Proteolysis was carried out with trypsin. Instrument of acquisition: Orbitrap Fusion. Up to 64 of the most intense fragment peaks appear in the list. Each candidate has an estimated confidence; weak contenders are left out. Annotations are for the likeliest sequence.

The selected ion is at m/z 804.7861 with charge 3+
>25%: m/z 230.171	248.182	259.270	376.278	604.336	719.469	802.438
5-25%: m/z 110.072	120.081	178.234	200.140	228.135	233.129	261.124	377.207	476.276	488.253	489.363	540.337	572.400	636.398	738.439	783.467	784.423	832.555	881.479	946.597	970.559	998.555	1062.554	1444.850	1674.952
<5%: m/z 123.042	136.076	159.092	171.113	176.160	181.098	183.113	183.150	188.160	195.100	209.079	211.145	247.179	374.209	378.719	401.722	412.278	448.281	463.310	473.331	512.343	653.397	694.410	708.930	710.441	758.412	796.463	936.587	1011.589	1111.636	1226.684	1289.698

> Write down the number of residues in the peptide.
A total of 16 residues.

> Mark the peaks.
y1 +K[TMT6plex] at 376.278, y2 +L at 489.363, y3 +M[Oxidation] at 636.398, y4 +F at 783.467, b1 +[TMT6plex]-M[Oxidation] at 377.207, b2 +V at 476.276, b3 +Q at 604.336, b5 +PT at 802.438, b7 +PY at 1062.554, y3-CH4SO at 572.400, y4-CH4SO at 719.469, y5-CH4SO at 832.555, y6-CH4SO at 946.597, b2-CH4SO at 412.278, b3-CH4SO at 540.337, b5-CH4SO at 738.439, b5-H2O at 784.423, b6-H2O at 881.479, b7-CH4SO at 998.555, b8-CH4SO at 1111.636, a2 at 448.281, PYI internal at 374.209, PYIN internal at 488.253, F immonium at 120.081, Y immonium at 136.076, cleaved tag at 230.171

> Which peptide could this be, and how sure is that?
[TMT6plex]-M[Oxidation]VQPTPYININIFM[Oxidation]LK[TMT6plex] 99%

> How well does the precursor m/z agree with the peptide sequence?
The expected m/z is 804.7860, making the error +0.1 ppm.

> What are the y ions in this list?
y1, y2, y3 and y4.